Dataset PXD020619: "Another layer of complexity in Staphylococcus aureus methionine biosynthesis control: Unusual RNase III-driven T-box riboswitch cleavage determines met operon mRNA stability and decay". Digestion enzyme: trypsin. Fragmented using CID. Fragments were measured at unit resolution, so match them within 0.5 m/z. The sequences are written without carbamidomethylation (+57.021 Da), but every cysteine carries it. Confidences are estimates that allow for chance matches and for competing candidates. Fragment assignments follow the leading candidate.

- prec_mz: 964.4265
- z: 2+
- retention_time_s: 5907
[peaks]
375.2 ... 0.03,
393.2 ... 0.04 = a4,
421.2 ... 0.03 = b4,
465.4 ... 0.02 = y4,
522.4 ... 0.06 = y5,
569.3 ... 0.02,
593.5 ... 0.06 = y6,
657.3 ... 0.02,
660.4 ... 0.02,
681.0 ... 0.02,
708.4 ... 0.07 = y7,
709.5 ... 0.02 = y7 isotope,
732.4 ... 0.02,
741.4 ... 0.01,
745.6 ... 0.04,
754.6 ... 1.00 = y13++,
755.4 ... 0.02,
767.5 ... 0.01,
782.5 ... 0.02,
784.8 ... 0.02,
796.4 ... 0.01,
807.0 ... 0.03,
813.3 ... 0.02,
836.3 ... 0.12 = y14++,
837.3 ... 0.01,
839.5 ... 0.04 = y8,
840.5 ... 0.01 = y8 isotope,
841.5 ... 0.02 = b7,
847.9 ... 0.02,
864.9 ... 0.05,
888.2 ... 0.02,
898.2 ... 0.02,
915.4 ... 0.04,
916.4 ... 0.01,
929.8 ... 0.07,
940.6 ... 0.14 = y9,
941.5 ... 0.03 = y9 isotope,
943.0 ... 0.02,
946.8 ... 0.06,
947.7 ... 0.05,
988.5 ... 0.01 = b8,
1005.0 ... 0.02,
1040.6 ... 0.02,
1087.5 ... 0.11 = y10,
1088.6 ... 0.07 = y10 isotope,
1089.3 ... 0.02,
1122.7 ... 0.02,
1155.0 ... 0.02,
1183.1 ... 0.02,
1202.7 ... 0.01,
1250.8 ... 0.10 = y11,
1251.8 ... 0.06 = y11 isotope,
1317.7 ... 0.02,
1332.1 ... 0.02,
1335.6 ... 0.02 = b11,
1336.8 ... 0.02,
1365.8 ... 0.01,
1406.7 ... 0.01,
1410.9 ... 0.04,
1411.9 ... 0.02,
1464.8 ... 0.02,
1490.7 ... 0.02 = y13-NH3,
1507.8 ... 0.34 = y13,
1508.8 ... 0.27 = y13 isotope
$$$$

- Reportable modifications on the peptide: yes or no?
  Yes, it carries a heavy SILAC label on K17.

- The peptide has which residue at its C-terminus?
  K, lysine.

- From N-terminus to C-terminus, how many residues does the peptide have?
  The peptide has 17 residues.

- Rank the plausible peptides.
  EAGYPCYFTMDAGPNVK(+8) (confidence 0.99)

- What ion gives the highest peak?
  The peak at m/z 754.6 is y13++: the last 13 residues (PCYFTMDAGPNVK), charge 2+.

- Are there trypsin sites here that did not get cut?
  None were missed.

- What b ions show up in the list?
  b4, b7, b8 and b11.